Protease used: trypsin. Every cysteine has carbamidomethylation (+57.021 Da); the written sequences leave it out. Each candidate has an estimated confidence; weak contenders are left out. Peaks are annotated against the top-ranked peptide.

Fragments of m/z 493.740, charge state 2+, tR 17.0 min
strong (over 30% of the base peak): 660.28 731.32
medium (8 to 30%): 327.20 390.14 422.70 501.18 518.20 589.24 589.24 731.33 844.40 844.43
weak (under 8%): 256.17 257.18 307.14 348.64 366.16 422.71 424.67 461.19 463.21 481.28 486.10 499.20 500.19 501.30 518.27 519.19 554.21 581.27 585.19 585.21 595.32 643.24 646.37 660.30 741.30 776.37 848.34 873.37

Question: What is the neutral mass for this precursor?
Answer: 985.465 Da, which is the difference m/z − 1.00728 multiplied by 2.

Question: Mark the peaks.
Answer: {"y2": 390.14, "y3": 518.20, "y4": 589.24, "y5": 660.28, "y6": 731.32, "y6^2": 366.16, "y7": 844.40, "b3": 256.17, "b4": 327.20, "y3-NH3": 501.18}

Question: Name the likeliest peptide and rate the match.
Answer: {"AALAAAQY[Phospho]K": "99%"}

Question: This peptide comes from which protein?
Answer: Probable JmjC domain-containing histone demethylation protein 2C (JMJD1C, Q15652), residues 1487 to 1495.